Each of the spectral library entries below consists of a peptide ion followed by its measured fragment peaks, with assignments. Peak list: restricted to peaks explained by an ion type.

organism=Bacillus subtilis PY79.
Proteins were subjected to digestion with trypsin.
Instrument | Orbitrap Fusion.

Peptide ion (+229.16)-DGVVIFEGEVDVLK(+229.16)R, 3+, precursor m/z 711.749
102.055 (7) immonium E
120.081 (38) immonium F
175.119 (29) y1
230.171 (57) cleaved tag
277.119 (7) internal-FE
345.199 (22) b1
402.220 (19) b2
473.294 (35) a3
501.289 (59) b3
515.353 (11) y2-NH3
600.359 (94) b4
628.438 (11) y3-NH3
685.448 (10) a5
713.443 (70) b5
727.506 (6) y4-NH3
744.534 (100) y4
816.984 (13) y12++
842.534 (17) y5-NH3
859.561 (11) y5
860.513 (24) b6
958.629 (35) y6
1046.578 (12) b8
1144.695 (56) y8
1175.621 (16) b9
1273.738 (19) y9
1389.715 (18) b11
1420.807 (38) y10
1533.890 (35) y11
1632.954 (7) y12
1789.050 (19) y14
Conf.: very strong

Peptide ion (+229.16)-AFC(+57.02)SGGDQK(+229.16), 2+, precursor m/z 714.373
230.171 (100) cleaved tag
273.213 (27) a1
301.209 (44) b1
376.277 (18) y1
420.283 (11) a2
448.278 (22) b2
486.326 (4) y2-H2O
487.310 (12) y2-NH3
504.337 (52) y2
580.314 (12) a3
608.309 (15) b3
619.364 (4) y3
659.353 (4) y4-NH3
667.346 (6) a4
676.386 (6) y4
695.342 (9) b4
733.408 (13) y5
752.363 (7) b5
809.385 (6) b6
820.440 (20) y6
924.412 (55) b7
980.470 (16) y7
1024.474 (4) a8
1052.470 (10) b8
1127.539 (22) y8
Conf.: very strong

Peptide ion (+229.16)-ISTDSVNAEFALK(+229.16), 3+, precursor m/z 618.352
102.055 (4) immonium E
120.081 (29) immonium F
158.093 (4) internal-NA-CO
186.088 (7) internal-NA
191.118 (4) internal-FA-CO
201.088 (5) internal-AE
214.119 (5) internal-VN
219.113 (3) internal-FA
230.171 (28) cleaved tag
315.131 (5) internal-NAE
315.260 (5) a1
343.255 (10) b1
376.277 (77) y1
430.287 (7) b2
489.361 (75) y2
513.324 (2) b3-H2O
531.336 (5) b3
560.398 (58) y3
646.363 (61) b4
705.400 (6) a5
707.467 (49) y4
715.384 (52) b5-H2O
733.395 (100) b5
804.468 (17) a6
814.452 (25) b6-H2O
818.500 (4) y5-H2O
832.463 (52) b6
836.510 (14) y5
907.546 (5) y6
918.511 (5) a7
928.496 (3) b7-H2O
946.506 (34) b7
999.541 (4) b8-H2O
1017.543 (44) b8
1021.590 (3) y7
1118.592 (4) a9
1129.560 (6) b9-NH3
1146.585 (21) b9
Conf.: very strong

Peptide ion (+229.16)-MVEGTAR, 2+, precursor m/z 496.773
112.087 (2) immonium R-NH3
158.092 (8) y1-NH3
175.119 (21) y1
229.130 (5) y2-NH3
230.170 (24) cleaved tag
246.156 (2) y2
333.216 (6) a1
361.211 (14) b1
387.199 (3) y4-NH3
404.226 (16) y4
432.286 (3) a2
460.280 (13) b2
516.243 (2) y5-NH3
533.269 (4) y5
561.329 (3) a3
589.323 (15) b3
632.338 (12) y6
646.345 (18) b4
719.398 (10) a5
729.383 (8) b5-H2O
747.394 (17) b5
992.542 (100) precursor
Conf.: very strong